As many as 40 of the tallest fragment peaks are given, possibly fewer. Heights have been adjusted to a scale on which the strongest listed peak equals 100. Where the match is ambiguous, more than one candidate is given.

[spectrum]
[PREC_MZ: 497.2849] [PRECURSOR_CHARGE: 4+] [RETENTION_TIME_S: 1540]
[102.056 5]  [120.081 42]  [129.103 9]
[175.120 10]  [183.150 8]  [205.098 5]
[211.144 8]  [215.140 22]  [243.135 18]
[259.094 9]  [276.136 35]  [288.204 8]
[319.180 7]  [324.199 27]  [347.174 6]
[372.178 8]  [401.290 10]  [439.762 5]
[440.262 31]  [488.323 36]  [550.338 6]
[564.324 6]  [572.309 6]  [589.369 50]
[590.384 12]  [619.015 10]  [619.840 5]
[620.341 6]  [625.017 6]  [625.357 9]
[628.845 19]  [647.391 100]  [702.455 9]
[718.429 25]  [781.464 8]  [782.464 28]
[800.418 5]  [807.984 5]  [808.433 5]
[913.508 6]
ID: IEELEEKKEGVITSLLR (99%)
Modified residues: none
Formula: C87H152N22O30
Calculated monoisotopic mass: 1985.1045 Da
Error: +3.0 ppm
Protein: Acyl-CoA dehydrogenase member 9, mitochondrial (DEACI_1578, A0A8S0VX65)
Neutral mass: 1985.110 Da
Order not shown by the fragments: L4-V11
Peak assignments: 589.369 -> y(5), 488.323 -> y(4), 215.140 -> a(2), 243.135 -> b(2), 401.290 -> y(3), 175.120 -> y(1), 625.357 -> y(16)(3+) iso1, 702.455 -> y(6), 288.204 -> y(2), 372.178 -> b(3), 625.017 -> y(16)(3+), 102.056 -> immonium E, 807.984 -> y(14)(2+)
Likely also present: AGFAPLYVR, charge 2, m/z 497.28; its peaks: 276.136 -> b(3), 347.174 -> b(4), 550.338 -> y(4), 647.391 -> y(5), 718.429 -> y(6)

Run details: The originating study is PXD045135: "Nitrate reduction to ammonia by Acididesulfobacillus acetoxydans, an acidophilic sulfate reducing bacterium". organism=Acididesulfobacillus acetoxydans. The sample: strain: DSM 29876; material: cells; medium: anoxic basal medium with glycerol and yeast extract; time: mid-exponential phase; treatment: nitrate as electron acceptor (20 mM nitrate). Protease for the digest: trypsin. How were the spectra acquired? On Orbitrap Exploris 480, using HCD.